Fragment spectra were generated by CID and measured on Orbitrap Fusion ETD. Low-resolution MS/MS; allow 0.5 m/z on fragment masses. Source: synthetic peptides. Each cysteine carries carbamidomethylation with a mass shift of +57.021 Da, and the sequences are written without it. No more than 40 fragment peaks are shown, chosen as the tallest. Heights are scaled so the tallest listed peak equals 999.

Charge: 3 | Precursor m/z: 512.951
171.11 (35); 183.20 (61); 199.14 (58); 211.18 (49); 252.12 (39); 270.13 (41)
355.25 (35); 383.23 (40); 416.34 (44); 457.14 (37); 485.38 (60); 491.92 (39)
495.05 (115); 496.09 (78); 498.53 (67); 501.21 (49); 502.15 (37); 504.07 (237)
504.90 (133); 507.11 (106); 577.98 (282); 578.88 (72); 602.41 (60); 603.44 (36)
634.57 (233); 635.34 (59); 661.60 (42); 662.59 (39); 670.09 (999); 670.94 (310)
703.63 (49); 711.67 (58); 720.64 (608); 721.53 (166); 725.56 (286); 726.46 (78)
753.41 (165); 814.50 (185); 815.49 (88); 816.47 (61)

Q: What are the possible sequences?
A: PTALFNSGFWLKR (confident, 99%)

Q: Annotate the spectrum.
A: 171.11 = a2 | 199.14 = b2 | 252.12 = b3-H2O | 270.13 = b3 | 383.23 = b4 | 416.34 = y3 | 504.07 = y8++ | 507.11 = parent-H2O+++ | 577.98 = y9++ | 602.41 = y4 | 634.57 = y10++ | 670.09 = y11++ | 720.64 = y12++

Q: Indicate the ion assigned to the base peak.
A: The peak at m/z 670.09 comes from y11++, that is, the last 11 residues (ALFNSGFWLKR), charge 2+.

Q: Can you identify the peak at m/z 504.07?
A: The signal at m/z 504.07 corresponds to y8++, namely the last 8 residues (NSGFWLKR), charge 2+.

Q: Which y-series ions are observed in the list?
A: y3, y4, y8, y9, y10, y11 and y12.